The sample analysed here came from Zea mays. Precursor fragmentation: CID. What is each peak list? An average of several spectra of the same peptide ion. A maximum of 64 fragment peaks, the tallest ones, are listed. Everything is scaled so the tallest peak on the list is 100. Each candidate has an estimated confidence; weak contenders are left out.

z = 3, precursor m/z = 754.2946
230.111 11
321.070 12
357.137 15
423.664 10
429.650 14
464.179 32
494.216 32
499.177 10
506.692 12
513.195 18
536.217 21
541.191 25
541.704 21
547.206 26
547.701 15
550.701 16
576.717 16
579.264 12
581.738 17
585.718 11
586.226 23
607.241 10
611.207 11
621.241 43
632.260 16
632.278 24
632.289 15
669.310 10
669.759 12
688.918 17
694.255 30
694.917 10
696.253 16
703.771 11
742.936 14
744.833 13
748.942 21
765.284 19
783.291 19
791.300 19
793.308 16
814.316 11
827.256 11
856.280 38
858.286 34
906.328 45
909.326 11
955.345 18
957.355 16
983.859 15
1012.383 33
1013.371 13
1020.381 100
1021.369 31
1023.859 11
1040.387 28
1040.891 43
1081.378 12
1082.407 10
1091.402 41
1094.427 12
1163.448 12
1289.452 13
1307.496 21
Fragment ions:
494.216: y4
791.300: y6
906.328: y7
1020.381: y8
1091.402: y9
581.738: y10(2+)
783.291: y14(2+)
536.217: b4
696.253: b5
856.280: b6
955.345: b7
1012.383: b8
506.692: b8(2+)
585.718: b10(2+)
621.241: b11(2+)
1040.387: b18(2+)
1289.452: y12-NH3
1081.378: b9-H2O
541.191: b9-H2O(2+)
541.704: b9-NH3(2+)
576.717: b10-H2O(2+)
669.759: b12-NH3(2+)
230.111: internal-SAA
1013.371: b8+i
1021.369: y8+i
1040.891: b18(2+)+i
Peptide call: KDEYC[+57.0215]C[+57.0215]VGSAANN[+0.9840]C[+57.0215]HPTNY (prob. 90%); or KDEYC[+57.0215]C[+57.0215]VGSAANNC[+57.0215]HPTN[+0.9840]Y (prob. 5%)
Modifications: carbamidomethylation on C5, carbamidomethylation on C6, deamidation on N13 and carbamidomethylation on C14 | Explained intensity: 53% | From protein: Alpha-amylase/trypsin inhibitor (P13867) | Protein's organism: Zea mays